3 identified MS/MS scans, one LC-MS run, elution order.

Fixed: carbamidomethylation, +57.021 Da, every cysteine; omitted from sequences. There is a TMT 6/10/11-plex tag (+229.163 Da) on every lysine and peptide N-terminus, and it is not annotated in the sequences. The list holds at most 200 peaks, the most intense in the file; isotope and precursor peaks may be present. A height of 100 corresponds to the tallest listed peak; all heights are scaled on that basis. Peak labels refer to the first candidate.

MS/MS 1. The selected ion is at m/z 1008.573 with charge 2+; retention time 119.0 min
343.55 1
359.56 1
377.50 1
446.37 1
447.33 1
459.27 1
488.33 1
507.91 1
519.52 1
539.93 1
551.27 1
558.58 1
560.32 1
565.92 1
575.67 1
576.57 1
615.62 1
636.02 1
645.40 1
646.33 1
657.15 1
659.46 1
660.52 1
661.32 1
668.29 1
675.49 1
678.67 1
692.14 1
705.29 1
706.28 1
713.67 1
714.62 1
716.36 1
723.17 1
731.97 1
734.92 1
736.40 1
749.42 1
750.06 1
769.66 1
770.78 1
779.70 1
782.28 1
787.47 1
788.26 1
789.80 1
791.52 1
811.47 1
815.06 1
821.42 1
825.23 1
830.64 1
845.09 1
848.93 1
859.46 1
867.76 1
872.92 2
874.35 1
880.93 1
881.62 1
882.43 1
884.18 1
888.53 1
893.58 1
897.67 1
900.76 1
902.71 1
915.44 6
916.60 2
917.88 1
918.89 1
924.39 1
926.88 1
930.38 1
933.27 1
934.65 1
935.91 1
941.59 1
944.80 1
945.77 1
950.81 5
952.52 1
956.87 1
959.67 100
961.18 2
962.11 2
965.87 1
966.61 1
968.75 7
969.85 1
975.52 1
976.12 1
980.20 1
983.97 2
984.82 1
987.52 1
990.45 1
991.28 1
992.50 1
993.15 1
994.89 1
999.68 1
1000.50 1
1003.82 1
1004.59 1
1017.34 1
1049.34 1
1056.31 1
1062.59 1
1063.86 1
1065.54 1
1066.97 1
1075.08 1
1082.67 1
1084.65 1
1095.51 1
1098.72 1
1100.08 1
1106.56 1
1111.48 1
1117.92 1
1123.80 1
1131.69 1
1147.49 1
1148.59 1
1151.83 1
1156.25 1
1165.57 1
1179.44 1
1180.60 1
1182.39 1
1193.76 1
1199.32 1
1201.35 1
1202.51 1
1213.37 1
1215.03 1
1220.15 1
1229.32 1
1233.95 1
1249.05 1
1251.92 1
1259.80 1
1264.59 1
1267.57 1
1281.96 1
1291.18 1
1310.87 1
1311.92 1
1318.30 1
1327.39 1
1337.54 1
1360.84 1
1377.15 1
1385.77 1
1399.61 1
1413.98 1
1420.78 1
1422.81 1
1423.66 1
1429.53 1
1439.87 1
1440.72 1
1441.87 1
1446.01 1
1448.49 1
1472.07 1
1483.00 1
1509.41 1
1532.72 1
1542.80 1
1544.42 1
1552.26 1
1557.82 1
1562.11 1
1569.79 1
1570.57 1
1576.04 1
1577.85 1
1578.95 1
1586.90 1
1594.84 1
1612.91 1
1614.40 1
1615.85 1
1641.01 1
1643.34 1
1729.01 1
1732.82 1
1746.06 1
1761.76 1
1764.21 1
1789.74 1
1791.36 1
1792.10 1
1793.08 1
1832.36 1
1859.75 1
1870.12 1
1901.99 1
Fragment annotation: 915.44 -> y6 | 916.60 -> y6+i | 959.67 -> parent-H3PO4²⁺
Best match: ISKFS(+79.97)PIEEAK, probable, 85%

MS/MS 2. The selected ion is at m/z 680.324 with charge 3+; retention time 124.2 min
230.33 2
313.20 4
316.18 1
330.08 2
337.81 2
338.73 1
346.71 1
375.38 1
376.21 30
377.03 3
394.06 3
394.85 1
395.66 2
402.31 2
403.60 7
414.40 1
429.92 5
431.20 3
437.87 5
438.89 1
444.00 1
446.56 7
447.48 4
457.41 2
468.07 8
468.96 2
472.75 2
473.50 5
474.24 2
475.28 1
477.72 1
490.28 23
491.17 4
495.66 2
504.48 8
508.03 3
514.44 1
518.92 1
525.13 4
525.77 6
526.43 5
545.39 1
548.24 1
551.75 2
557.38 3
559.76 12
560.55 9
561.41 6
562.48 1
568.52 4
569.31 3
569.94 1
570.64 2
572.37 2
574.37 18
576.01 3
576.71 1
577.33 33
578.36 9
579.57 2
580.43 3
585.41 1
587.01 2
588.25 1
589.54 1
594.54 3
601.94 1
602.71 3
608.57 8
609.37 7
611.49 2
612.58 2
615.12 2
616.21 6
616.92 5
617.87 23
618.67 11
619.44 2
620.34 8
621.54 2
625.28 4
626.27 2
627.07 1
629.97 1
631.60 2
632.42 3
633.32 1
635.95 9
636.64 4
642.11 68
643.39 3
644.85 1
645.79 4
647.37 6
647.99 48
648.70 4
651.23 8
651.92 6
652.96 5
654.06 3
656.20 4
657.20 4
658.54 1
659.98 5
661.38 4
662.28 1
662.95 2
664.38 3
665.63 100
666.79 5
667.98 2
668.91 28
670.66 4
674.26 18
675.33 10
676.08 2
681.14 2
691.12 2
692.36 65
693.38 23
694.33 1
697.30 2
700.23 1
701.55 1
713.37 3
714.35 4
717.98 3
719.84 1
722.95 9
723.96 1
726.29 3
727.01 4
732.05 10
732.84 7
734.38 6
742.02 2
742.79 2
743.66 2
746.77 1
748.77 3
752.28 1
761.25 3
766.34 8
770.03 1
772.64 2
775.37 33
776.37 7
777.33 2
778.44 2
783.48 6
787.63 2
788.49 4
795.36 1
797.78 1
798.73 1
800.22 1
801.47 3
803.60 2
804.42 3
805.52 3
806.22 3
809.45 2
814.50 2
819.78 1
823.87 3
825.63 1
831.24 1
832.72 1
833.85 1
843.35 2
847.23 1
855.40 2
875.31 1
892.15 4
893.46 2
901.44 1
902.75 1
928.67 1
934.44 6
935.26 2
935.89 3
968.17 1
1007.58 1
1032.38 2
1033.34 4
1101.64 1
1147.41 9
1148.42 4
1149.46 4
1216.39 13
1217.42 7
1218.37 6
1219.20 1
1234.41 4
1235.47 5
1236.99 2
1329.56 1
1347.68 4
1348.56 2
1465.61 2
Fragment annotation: 376.21 -> y1 | 377.03 -> y1+i | 490.28 -> y2 | 491.17 -> y2+i | 504.48 -> y7²⁺ | 574.37 -> b8²⁺ | 577.33 -> y3 | 578.36 -> y3+i | 617.87 -> b9²⁺ | 620.34 -> b4 | 621.54 -> b4+i | 625.28 -> b10-H3PO4²⁺ | 647.99 -> parent-H3PO4³⁺ | 661.38 -> y10-H3PO4²⁺ | 665.63 -> b10-H2O²⁺ | 692.36 -> y4 | 693.38 -> y4+i | 722.95 -> b11-H2O²⁺ | 726.29 -> b12-H3PO4²⁺ | 732.05 -> b11²⁺ | 734.38 -> b5 | 742.79 -> y11-H3PO4²⁺ | 766.34 -> b12-H2O²⁺ | 775.37 -> b12²⁺ | 934.44 -> b7-H3PO4 | 935.26 -> b7-H3PO4+i | 1147.41 -> b8 | 1148.42 -> b8+i | 1216.39 -> b9-H2O | 1234.41 -> b9 | 1347.68 -> b10 | 1348.56 -> b10+i
Best match: GGLYNS(+79.97)MDSLDSNK, confident, 99%

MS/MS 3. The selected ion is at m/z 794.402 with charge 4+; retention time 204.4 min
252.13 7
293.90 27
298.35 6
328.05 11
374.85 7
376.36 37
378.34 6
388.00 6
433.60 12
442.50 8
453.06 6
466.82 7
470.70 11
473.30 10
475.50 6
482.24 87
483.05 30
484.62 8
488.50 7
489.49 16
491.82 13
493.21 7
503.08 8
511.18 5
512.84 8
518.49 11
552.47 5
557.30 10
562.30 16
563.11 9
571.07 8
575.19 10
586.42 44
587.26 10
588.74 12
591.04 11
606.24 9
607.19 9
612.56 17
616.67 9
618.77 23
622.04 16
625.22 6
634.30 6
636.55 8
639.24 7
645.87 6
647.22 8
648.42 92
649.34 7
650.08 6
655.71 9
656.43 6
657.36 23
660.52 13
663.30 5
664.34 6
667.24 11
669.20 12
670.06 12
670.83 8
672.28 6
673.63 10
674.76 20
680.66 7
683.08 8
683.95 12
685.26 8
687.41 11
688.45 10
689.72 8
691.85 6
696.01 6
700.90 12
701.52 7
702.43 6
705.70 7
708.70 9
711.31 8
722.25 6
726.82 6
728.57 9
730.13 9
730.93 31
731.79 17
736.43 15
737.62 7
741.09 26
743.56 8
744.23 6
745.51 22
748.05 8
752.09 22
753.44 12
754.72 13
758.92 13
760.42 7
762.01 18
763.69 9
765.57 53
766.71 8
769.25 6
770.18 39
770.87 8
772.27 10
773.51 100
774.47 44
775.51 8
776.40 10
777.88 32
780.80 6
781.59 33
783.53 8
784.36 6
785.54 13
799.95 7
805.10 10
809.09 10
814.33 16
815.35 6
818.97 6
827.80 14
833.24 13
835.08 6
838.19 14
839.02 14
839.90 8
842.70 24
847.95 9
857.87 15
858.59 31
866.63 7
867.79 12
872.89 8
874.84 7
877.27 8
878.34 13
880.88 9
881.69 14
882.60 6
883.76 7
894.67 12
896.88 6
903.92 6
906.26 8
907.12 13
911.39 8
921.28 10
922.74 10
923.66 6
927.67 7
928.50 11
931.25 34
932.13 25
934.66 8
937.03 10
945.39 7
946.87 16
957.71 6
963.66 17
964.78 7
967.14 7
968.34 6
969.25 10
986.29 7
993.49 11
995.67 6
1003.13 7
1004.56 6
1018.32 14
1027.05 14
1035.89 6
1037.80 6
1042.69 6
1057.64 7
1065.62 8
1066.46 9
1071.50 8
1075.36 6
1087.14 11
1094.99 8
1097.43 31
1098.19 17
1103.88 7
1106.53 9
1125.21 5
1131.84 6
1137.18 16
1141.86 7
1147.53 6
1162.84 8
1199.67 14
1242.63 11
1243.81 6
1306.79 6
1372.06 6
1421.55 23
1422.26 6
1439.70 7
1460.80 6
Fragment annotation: 376.36 -> y1 | 482.24 -> y6²⁺ | 489.49 -> y2 | 586.42 -> y3 | 587.26 -> y3+i | 660.52 -> b4 | 730.93 -> b12²⁺ | 753.44 -> y4 | 765.57 -> b13-H2O²⁺ or y12-H3PO4²⁺ | 770.18 -> parent-H3PO4⁴⁺ | 773.51 -> b5 | 847.95 -> b14²⁺ | 866.63 -> y5 | 931.25 -> y14²⁺ | 963.66 -> y6 | 964.78 -> y6+i | 967.14 -> y15²⁺ | 1042.69 -> b8 | 1106.53 -> b19²⁺ | 1242.63 -> b10 | 1243.81 -> b10+i | 1460.80 -> b12
Best match: SDVEIPATVTAFSFEDDSAPLS(+79.97)PLK, confident, 99%

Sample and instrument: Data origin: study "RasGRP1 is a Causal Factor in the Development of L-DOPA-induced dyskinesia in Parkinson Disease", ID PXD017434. Source organism: Mus musculus. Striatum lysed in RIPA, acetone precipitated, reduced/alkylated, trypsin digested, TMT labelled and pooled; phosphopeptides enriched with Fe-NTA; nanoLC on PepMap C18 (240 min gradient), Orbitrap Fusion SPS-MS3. Experimental condition: material: striatum; treatment: L-DOPA; extract: phosphopeptide enrichment (Fe-NTA). Proteins were cut into peptides with trypsin. Which instrument and fragmentation? Orbitrap Fusion and CID. Low-resolution MS/MS; allow 0.5 m/z on fragment masses.